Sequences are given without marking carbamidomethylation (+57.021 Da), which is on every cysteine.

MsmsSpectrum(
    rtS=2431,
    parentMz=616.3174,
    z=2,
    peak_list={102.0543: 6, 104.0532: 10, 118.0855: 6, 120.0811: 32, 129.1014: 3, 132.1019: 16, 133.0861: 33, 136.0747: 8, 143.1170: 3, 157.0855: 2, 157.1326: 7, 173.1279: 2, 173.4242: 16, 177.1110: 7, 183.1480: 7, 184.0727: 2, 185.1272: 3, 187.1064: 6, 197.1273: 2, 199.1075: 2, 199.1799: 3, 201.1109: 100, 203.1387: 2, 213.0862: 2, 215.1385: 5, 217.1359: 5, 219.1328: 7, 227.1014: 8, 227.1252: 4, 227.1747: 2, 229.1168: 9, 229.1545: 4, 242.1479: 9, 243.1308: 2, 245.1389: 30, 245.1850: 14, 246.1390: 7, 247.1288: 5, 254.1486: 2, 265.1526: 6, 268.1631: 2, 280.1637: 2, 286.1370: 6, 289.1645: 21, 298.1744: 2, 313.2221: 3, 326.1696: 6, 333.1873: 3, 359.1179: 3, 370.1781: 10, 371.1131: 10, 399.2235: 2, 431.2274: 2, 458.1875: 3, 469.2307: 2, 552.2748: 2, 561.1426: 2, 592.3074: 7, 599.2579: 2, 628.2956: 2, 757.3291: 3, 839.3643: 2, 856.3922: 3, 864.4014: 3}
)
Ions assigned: 102.0543: immonium E; 104.0532: immonium M; 132.1019: y1; 227.1747: y2-H2O; 229.1168: b2; 245.1850: y2; 286.1370: b3; 399.2235: b4; 628.2956: b6; 757.3291: b7; 839.3643: b8-NH3; 856.3922: b8
ID: DLGINDEVMLL
Chance of being right: 0.90
Molecular formula: C53H90N12O19S | Calculated mass: 1230.6166 Da | Precursor error: +3.0 ppm | Source protein: Peroxiredoxin-2E, chloroplastic (PRXIIE, Q949U7) | Position in protein: 161-171 | Taxon: Arabidopsis thaliana | Neutral mass: 1230.620 Da | Peptide ends: one end was not made by the enzyme

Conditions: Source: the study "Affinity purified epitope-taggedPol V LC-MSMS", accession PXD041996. This one is from Arabidopsis thaliana. Experimental condition: strain: T87 cell line; material: cultured cells; genotype: stably expressing 3xFLAG-10xHis-NRPE1 and GFP; extract: anti-FLAG affinity purified Pol V complex; medium: JPL3 medium. The digestion used trypsin. Run on Q Exactive, fragmented with HCD.